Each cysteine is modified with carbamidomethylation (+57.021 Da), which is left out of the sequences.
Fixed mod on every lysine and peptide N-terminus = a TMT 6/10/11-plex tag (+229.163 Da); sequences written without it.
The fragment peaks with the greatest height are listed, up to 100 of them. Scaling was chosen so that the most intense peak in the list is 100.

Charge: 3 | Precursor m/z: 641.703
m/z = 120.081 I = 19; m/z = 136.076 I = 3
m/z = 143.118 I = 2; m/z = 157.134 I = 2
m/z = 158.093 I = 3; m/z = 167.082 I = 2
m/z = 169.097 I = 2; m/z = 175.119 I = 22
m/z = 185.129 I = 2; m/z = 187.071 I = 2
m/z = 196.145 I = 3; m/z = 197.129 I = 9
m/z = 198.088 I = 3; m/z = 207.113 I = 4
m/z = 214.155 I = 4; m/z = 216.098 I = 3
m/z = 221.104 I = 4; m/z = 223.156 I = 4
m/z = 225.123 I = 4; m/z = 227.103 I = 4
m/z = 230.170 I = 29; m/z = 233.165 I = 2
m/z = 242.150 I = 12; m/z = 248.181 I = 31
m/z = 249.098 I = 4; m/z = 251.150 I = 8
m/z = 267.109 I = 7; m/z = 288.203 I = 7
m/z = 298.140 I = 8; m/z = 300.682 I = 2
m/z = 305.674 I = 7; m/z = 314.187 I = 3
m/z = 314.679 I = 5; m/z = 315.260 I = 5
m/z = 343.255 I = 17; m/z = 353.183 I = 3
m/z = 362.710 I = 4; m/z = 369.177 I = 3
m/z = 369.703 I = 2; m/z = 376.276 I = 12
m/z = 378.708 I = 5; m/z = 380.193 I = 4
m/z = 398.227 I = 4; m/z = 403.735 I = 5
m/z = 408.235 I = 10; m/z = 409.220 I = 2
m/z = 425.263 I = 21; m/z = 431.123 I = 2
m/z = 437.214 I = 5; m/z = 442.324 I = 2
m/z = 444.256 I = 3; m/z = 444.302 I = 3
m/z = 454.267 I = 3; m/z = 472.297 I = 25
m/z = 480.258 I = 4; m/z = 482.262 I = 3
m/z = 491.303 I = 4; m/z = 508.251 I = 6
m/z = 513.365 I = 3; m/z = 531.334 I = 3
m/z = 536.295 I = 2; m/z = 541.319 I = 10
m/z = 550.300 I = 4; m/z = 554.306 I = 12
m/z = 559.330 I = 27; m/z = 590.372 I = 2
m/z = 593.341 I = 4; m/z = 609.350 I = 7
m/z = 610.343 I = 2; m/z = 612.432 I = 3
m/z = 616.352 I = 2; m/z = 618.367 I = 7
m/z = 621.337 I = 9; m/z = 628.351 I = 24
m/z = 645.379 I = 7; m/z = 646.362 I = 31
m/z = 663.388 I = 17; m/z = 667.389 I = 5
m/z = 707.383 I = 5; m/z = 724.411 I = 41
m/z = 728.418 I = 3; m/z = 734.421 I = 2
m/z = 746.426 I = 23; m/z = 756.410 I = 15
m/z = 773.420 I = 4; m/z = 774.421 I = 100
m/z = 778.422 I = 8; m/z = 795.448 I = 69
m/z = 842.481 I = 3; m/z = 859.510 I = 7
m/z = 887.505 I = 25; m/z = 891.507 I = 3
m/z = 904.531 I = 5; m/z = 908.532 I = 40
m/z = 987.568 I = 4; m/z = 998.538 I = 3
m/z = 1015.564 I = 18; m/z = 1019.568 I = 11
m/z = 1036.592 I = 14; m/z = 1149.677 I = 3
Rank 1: LESSQLQIAGLEHLR (confidence 99%)
Modified residues: only the fixed ones
Molecular formula: C81[13C]4H144N23[15N]O26
Calculated monoisotopic mass: 1922.0788 Da
Matched intensity: 74%
Bonds covered: 14 of 14
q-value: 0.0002
Protein match: Golgin subfamily B member 1 (GOLGB1, Q14789)
Organism: Homo sapiens
Matched peaks: {"157.134": "int(IA-CO)", "158.093": "y1-NH3", "175.119": "y1", "185.129": "int(IA)", "198.088": "int(SQ-H2O)", "214.155": "int(QL-CO)", "216.098": "int(SQ)", "223.156": "int(HL-CO)", "230.170": "cleaved tag", "242.150": "int(QL)", "249.098": "int(EH-H2O)", "251.150": "int(HL)", "267.109": "int(EH)", "288.203": "y2", "315.260": "a1", "343.255": "b1", "362.710": "y6^2+", "380.193": "int(LEH)", "398.227": "y7^2+", "408.235": "y3-NH3", "425.263": "y3", "437.214": "int(GLEH)", "444.302": "a2", "472.297": "b2", "531.334": "a3", "536.295": "y4-H2O", "541.319": "b3-H2O", "554.306": "y4", "559.330": "b3", "618.367": "a4", "628.351": "b4-H2O", "646.362": "b4", "667.389": "y5", "707.383": "y6-NH3", "724.411": "y6", "746.426": "a5", "756.410": "b5-H2O", "774.421": "b5", "778.422": "y7-NH3", "795.448": "y7", "859.510": "a6", "887.505": "b6", "891.507": "y8-NH3", "908.532": "y8", "987.568": "a7", "998.538": "b7-NH3", "1015.564": "b7", "1019.568": "y9-NH3", "1036.592": "y9", "1149.677": "y10"}

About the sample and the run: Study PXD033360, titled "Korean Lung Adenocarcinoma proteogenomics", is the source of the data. Derived from Homo sapiens. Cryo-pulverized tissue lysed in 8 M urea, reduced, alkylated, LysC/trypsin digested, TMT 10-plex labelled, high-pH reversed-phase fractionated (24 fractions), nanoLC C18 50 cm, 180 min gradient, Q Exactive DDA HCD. Sample conditions: material: lung tissue; clinical group: never-smoker lung adenocarcinoma without EGFR or ALK alteration; extract: tryptic peptides, high-pH reversed-phase fraction, global proteome; fraction: 21. Proteolysis: trypsin. Mass spectrometer Q Exactive, fragmentation HCD.